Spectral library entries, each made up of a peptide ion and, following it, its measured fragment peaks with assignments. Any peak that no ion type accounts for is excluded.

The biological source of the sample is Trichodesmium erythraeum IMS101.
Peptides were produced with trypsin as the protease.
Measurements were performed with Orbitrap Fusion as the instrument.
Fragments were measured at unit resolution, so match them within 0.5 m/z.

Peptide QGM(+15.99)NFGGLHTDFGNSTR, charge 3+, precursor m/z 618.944
168.0 10 b2-H2O
175.0 11 y1
186.0 10 b2
316.1 32 b3-NH3
430.1 11 b4-NH3
508.7 38 y9-H2O^2+ or y14^3+
517.6 27 y9^2+
534.2 25 y5
577.1 9 b5-NH3
613.0 22 p-H2O^3+
631.7 22 y12^2+
681.2 64 y6
682.2 18 y6 isotope
690.2 10 b7-H2O or b13^2+
704.7 20 y13^2+
761.8 13 y14^2+
796.2 61 y7
797.2 22 y7 isotope
803.3 18 b8-H2O
897.3 100 y8
898.4 43 y8 isotope
1034.4 29 y9
1035.4 12 y9 isotope
Probability correct: 0.99

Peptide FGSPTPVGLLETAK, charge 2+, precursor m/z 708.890
201.1 6 y2-NH3
205.0 19 b2
218.1 6 y2
292.1 29 b3
319.1 15 y3
448.1 9 y4
464.2 33 y9^2+
472.2 6 b5-H2O
514.7 6 y10^2+
561.3 18 y5
674.3 10 y6
731.3 72 y7
732.3 23 y7 isotope
830.4 26 y8
831.4 9 y8 isotope
909.5 9 y9-H2O
927.5 100 y9
928.4 38 y9 isotope
1028.6 17 y10
1125.6 17 y11
Probability correct: 0.99